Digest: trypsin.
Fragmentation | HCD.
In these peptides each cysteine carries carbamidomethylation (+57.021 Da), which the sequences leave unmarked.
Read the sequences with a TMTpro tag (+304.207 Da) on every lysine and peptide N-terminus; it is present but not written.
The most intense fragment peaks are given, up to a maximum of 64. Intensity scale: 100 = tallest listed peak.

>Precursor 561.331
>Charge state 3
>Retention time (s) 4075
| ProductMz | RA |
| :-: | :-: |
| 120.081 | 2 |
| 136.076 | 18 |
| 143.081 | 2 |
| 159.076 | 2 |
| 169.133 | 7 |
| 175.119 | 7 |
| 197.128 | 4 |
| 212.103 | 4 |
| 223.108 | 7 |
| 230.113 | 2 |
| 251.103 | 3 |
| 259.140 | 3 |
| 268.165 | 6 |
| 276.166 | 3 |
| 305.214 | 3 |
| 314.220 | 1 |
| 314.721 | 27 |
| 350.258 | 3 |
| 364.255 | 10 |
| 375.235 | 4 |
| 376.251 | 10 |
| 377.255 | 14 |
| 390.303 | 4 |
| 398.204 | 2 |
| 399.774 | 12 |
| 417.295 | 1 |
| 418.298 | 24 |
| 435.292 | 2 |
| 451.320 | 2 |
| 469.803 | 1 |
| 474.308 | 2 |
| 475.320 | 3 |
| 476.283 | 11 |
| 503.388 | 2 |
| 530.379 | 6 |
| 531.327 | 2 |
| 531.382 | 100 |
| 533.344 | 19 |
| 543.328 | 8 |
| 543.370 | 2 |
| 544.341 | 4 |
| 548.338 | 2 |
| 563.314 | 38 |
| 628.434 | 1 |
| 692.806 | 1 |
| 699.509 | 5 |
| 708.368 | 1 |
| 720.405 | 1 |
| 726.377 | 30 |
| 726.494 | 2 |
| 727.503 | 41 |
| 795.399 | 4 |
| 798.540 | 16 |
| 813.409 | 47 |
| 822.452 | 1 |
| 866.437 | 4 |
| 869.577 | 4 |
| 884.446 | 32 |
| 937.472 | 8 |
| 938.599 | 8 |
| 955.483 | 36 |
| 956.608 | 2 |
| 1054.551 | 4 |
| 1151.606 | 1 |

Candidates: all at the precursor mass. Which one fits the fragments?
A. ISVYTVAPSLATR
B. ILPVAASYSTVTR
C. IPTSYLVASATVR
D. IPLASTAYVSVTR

ILPVAASYSTVTR, labeled B. Matched b and y ions: 3 for A, 18 for B, 3 for C and 6 for D.

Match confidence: confident, 99%
Peak labels: Imm-Y 136.076, AA internal 143.081, AS internal 159.076, PV-CO internal 169.133, y1 175.119, PV internal 197.128, AAS-H2O internal 212.103, SY-CO internal 223.108, AAS internal 230.113, SY internal 251.103, y2-NH3 259.140, PVA internal 268.165, y2 276.166, cleaved tag 305.214, y3 375.235, a1 390.303, y7-H2O++ 398.204, b1 418.298, y4 476.283, a2 503.388, b2 531.382, y5 563.314, b3 628.434, a4 699.509, y6-H2O 708.368, y6 726.377, b4 727.503, y7-H2O 795.399, b5 798.540, y7 813.409, y8-H2O 866.437, b6 869.577, y8 884.446, y9-H2O 937.472, b7-H2O 938.599, y9 955.483, b7 956.608, y10 1054.551, y11 1151.606